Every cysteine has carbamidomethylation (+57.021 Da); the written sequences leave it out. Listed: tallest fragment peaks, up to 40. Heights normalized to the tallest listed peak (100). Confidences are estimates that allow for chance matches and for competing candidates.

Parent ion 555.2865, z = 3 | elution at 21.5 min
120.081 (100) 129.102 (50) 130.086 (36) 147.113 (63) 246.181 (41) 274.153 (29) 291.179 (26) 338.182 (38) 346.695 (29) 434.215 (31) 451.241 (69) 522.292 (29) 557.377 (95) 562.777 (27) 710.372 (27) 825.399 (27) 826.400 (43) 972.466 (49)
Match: KGQHLQFDSTFEVK, secure
Mods: none; Calculated monoisotopic mass: 1662.8366 Da; Mass error: +0.7 ppm; Explained intensity: 80%; Cleavages seen: 7 of 13; Observed mass: 1662.838 Da; Order not fixed by the main ion series: K1-H4, L5-Q6, S9-T10, F11-E12
Peak assignments: immonium F (120.08) | y1-H2O (129.10) | y1-NH3 (130.09) | y1 (147.11) | y2 (246.18) | b5-NH3++ (274.15) | b6-NH3++ (338.18) | b6++ (346.70) | b4-NH3 (434.22) | b4 (451.24) | y4 (522.29) | b10-H2O++ (562.78) | y6 (710.37) | y7 (825.40) | y8 (972.47)

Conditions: Sample conditions: material: biological traces on historical clothing; extract: SDS-PAGE single band, trypsin digest. Digestion protease: trypsin. Data were collected on Orbitrap Astral.